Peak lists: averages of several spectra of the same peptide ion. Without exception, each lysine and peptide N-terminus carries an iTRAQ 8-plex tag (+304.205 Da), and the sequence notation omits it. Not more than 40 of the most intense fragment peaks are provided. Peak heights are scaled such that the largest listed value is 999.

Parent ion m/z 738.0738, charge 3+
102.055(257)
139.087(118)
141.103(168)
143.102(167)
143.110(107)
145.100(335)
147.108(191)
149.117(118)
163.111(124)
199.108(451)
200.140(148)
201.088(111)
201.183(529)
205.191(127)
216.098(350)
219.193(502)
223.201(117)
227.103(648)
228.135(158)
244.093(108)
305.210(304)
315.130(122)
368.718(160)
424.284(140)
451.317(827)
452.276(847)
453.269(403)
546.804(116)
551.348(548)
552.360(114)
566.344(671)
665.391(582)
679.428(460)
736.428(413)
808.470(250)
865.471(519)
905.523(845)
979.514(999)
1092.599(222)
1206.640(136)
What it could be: {"FVNAENINTPEIDK": "almost certain"}
Mods: only the fixed ones; Formula: C84[13C]14H158N24[15N]2O31; Monoisotopic mass: 2211.1997 Da; Matched intensity: 79%; Cleavages seen: 13 of 13; Order taken from the database: none
Fragment matches: 102.055: imm E, 199.108: internal TP, 200.140: internal NI-CO, 201.088: internal AE, 216.098: internal NT, 227.103: internal PE, 228.135: internal NI, 244.093: internal EN, 305.210: cleaved tag, 315.130: internal NAE, 424.284: a1, 451.317: y1, 452.276: b1, 453.269: y5 2+, 551.348: b2, 552.360: b2 M+1, 566.344: y2, 665.391: b3, 679.428: y3, 736.428: b4, 808.470: y4, 865.471: b5, 905.523: y5, 979.514: b6, 1092.599: b7, 1206.640: b8

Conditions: Taxonomy: Escherichia coli. Fragmented by HCD.